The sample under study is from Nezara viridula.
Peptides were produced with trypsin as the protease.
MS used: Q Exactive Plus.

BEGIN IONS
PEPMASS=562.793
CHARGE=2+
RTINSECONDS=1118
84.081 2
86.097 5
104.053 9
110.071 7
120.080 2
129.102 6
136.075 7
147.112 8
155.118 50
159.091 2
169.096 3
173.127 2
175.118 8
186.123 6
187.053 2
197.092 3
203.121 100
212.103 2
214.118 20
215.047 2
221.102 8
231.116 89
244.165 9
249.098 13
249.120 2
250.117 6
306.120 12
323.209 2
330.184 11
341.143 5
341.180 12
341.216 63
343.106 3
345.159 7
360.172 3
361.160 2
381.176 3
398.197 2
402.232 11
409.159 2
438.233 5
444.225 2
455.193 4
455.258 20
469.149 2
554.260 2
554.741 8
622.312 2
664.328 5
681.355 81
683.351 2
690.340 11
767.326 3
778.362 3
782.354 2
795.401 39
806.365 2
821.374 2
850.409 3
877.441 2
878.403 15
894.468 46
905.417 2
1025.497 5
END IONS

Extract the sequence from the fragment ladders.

At charge 2+, a precursor m/z of 562.793 gives a neutral mass of 1123.571 Da.

y series, read from the C-terminus, beginning at water plus a proton (19.018):
y1 147.112: +128.094 = K
y2 244.165: +97.053 = P
y3 341.216: +97.051 = P
y4 455.258: +114.042 = N
y6 681.355: +226.097 = a gap that could be E + P
y7 795.401: +114.046 = N
y8 894.468: +99.067 = V
y9 1025.497: +131.029 = M
From the last y ion up to MH+: 99.08 = V

b-ion series, N-terminus onward, starting at 1.007 (a proton):
b2 231.116: +230.109 = a gap that could be E + T, or M + V
b3 330.184: +99.068 = V
b4 444.225: +114.041 = N

Putting the steps together: VMVN(226.097 Da)NPPK. This is not a full sequence.

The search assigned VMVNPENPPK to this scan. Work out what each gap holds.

226.097 = PE (calculated 226.095)
Whole peptide: calculated 1123.570 Da, measured 1123.571.

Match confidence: 99%
Fragment assignments:
147.112: y(1) +K
244.165: y(2) +P
341.216: y(3) +P
455.258: y(4) +N
681.355: y(6) +PE
341.180: y(6)²⁺
795.401: y(7) +N
398.197: y(7)²⁺
894.468: y(8) +V
1025.497: y(9) +M
231.116: b(2) +VM
330.184: b(3) +V
444.225: b(4) +N
129.102: y(1)-H2O
323.209: y(3)-H2O
438.233: y(4)-NH3
664.328: y(6)-NH3
778.362: y(7)-NH3
877.441: y(8)-NH3
767.326: b(7)-NH3
203.121: a(2)
186.123: internal VN-CO
212.103: internal NP
214.118: internal VN
341.143: internal NPE
345.159: internal MVN
84.081: immonium K-NH3
104.053: immonium M